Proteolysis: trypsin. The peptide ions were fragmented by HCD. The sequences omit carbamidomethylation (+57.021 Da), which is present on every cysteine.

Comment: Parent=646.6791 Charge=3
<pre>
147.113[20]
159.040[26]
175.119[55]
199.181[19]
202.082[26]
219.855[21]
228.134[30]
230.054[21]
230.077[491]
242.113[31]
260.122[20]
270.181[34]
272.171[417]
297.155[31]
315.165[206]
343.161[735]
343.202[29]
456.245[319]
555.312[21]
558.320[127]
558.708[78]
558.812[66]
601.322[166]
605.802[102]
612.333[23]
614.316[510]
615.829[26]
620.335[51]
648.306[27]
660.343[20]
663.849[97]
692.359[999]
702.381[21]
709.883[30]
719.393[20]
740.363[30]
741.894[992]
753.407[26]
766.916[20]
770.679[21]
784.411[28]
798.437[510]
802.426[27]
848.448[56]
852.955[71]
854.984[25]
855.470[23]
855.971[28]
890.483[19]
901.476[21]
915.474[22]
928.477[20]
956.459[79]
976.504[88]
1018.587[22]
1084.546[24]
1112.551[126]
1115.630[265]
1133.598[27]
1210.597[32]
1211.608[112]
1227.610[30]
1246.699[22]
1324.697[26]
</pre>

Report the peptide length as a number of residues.
Length: 18 residues.

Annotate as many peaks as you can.
y(1) 175.119
y(2) 272.171
y(7) 915.474
y(11)++ 614.316
y(12)++ 663.849
y(13)++ 692.359
y(14)++ 741.894
y(15)++ 798.437
y(16)++ 854.984
b(1) 159.040
b(2) 230.077
b(3) 343.161
b(4) 456.245
b(5) 555.312
b(6) 612.333
y(6)-NH3 784.411
y(10)-H2O 1112.551
y(11)-NH3 1210.597
y(11)-NH3++ 605.802
a(2) 202.082
a(3) 315.165
internal LVG 270.181

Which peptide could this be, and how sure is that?
[+43.0058]-DALLVGVPAGSNPFREPR
Probability correct: 99%
Lower-ranked matches: none found

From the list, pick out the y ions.
y1, y2, y7, y11, y12, y13, y14, y15 and y16.

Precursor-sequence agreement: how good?
Calculated m/z: 646.6779; error: +1.8 ppm.

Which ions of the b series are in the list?
b1, b2, b3, b4, b5 and b6.

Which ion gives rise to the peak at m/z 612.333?
The ion observed at m/z 612.333 is b(6). It represents the first 6 residues (DALLVG), charge 1+.